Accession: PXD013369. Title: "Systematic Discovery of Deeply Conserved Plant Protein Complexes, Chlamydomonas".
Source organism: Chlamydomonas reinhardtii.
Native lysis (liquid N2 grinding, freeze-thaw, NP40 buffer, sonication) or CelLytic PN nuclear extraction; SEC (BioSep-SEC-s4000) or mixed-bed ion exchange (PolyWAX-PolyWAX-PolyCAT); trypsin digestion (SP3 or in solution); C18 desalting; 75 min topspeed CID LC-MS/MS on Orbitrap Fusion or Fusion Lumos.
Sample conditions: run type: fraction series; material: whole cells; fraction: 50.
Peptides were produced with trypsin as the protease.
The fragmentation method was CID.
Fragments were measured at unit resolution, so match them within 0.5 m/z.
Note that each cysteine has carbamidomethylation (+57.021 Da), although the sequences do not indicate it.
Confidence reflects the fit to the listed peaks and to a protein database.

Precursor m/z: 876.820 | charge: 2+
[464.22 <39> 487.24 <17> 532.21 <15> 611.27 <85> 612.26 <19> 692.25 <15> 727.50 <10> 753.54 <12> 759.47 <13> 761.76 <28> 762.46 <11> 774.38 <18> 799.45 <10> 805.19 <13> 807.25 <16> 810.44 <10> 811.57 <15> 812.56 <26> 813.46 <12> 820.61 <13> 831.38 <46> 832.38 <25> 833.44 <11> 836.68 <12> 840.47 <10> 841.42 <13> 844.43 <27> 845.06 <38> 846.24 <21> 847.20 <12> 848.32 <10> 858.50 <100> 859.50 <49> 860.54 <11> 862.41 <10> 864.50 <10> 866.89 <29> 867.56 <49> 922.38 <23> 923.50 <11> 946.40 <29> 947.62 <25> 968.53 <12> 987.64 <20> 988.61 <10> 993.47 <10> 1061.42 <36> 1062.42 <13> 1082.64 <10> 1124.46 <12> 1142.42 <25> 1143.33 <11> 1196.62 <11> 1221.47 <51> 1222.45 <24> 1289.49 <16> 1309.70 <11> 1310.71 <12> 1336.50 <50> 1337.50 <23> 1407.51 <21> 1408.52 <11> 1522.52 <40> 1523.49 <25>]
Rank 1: MVDADCDDGYFCER
How sure: 99%
Close rivals: none close
Chemical formula: C70H101N19O28S3
Theoretical neutral mass: 1751.6226 Da
Bond coverage: 11 of 13
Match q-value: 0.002
From protein: Dickkopf N-terminal cysteine-rich domain-containing protein (CHLRE_02g099950v5, A0A2K3E296)
Specificity: one end was not made by the enzyme
Residues whose order the peaks leave open: C12-R14
Annotation:
ion	m/z
y4	611.27
y9	1221.47
y10	1336.50
prec-H2O++	867.56
y6	831.38
y12	1522.52
y3	464.22
y8	1061.42
y7	946.40
y12++	761.76
b10	1142.42
y6 isotope	832.38
y12 isotope	1523.49
y9 isotope	1222.45
y10 isotope	1337.50
b8	922.38
y11	1407.51
y4 isotope	612.26
y5	774.38
b11	1289.49
b7	807.25
y13++	811.57
b6	692.25
b5	532.21
y8 isotope	1062.42
b10-H2O	1124.46
y11 isotope	1408.52
b8 isotope	923.50
b10 isotope	1143.33